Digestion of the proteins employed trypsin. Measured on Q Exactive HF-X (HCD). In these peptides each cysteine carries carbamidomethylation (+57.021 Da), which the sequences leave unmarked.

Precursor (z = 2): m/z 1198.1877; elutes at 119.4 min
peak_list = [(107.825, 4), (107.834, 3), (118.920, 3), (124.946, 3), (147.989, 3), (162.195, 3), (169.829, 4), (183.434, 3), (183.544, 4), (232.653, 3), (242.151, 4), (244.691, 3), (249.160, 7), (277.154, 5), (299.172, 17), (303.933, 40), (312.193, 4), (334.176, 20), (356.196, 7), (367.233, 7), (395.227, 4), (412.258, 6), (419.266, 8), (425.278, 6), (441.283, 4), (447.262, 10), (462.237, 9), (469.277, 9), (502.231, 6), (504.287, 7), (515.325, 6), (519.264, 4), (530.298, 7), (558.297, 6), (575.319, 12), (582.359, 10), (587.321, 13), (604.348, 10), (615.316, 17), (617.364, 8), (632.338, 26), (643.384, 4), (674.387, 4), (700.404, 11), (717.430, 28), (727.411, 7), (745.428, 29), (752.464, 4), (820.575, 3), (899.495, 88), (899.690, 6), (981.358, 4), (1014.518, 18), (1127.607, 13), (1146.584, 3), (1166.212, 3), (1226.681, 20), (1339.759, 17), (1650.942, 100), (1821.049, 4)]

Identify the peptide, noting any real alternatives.
LYGIQGIPTLIVLDPQGEVITR (very high)

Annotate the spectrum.
- y15, 1650.942
- y8, 899.495
- b7, 745.428
- a7, 717.430
- b6, 632.338
- y11, 1226.681
- b3, 334.176
- y9, 1014.518
- internal GIQ, 299.172
- b6-17, 615.316
- y12, 1339.759
- y10, 1127.607
- b5, 575.319
- a6, 604.348
- b4, 447.262
- internal YGIQ, 462.237
- y5, 617.364
- a4, 419.266
- internal GIQG, 356.196
- b7-18, 727.411
- a2, 249.160
- b5-17, 558.297
- internal IQGI, 412.258
- internal IPTL, 425.278
- b2, 277.154
- internal IQ, 242.151
- y17, 1821.049
- internal IPT, 312.193
- y6, 674.387

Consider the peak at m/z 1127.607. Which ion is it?
The m/z 1127.607 peak is y10, meaning the last 10 residues (LDPQGEVITR), charge 1+.

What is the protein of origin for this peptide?
Nucleoredoxin (Nxn, P97346), residues 269 to 290.